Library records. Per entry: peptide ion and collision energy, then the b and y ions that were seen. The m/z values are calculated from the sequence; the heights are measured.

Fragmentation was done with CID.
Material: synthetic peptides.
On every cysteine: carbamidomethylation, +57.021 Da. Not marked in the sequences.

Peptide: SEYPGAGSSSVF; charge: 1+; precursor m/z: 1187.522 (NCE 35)
352.19 1% y3
380.15 1% b3
439.22 2% y4
477.20 1% b4
526.25 2% y5
534.22 1% b5
583.27 1% y6
605.26 2% b6
654.31 1% y7
662.28 2% b7
711.33 1% y8
749.31 4% b8
808.38 100% y9
836.34 5% b9
923.37 8% b10
971.45 37% y10
1022.44 59% b11
1100.49 1% y11

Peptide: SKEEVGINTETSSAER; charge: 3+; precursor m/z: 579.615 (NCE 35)
173.09 1% b3++
175.12 2% y1
188.10 1% y3++
216.13 10% b2
275.14 1% y5++
287.15 1% b5++
304.16 5% y2
325.66 6% y6++
345.18 6% b3
372.20 10% b7++
375.20 15% y3
390.18 2% y7++
429.22 7% b8++
440.70 9% y8++
462.23 34% y4
474.22 11% b4
479.75 31% b9++
497.73 30% y9++
544.27 54% b10++
549.26 45% y5
554.27 4% y10++
573.29 12% b5
594.79 12% b11++
630.31 11% b6
632.31 14% y12++
638.31 11% b12++
650.31 100% y6
681.82 7% b13++
696.83 1% y13++
717.34 4% b14++
743.39 62% b7
761.35 13% y14++
779.35 20% y7
781.86 4% b15++
825.40 1% y15++
857.44 15% b8
880.40 10% y8
958.48 5% b9
994.44 7% y9
1087.53 5% b10
1107.53 1% y10
1164.55 1% y11
1188.57 1% b11
1263.62 1% y12
1275.61 1% b12

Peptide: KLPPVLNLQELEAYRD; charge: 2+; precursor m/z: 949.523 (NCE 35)
290.15 1% y2
339.24 1% b3
436.29 1% b4
453.21 1% y3
502.32 1% b9++
512.24 1% y8++
524.25 2% y4
535.36 1% b5
623.38 1% b11++
625.80 1% y10++
648.44 1% b6
653.29 3% y5
682.35 1% y11++
723.42 2% b13++
731.88 1% y12++
762.49 2% b7
766.37 4% y6
780.41 2% y13++
828.93 100% y14++
875.57 1% b8
883.00 12% b15++
885.48 4% y15++
895.42 3% y7
1003.63 1% b9
1023.47 1% y8
1132.67 3% b10
1136.56 1% y9
1245.76 5% b11
1250.60 2% y10
1363.69 2% y11
1374.80 1% b12
1445.84 1% b13
1462.75 1% y12
1559.81 2% y13
1608.90 1% b14
1656.86 2% y14
1769.94 1% y15

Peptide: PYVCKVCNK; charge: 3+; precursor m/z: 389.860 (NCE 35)
131.08 1% y2++
147.11 3% y1
211.10 1% y3++
260.63 12% y4++
261.12 28% b2
261.16 28% y2
324.66 5% b5++
324.68 5% y5++
360.19 17% b3
374.20 8% b6++
404.69 22% y6++
421.19 23% y3
454.21 100% b7++
454.23 100% y7++
511.23 4% b8++
520.22 59% b4
520.25 59% y4
535.76 95% y8++
648.32 16% b5
648.35 16% y5
747.39 1% b6
808.38 8% y6
907.42 1% b7
907.45 1% y7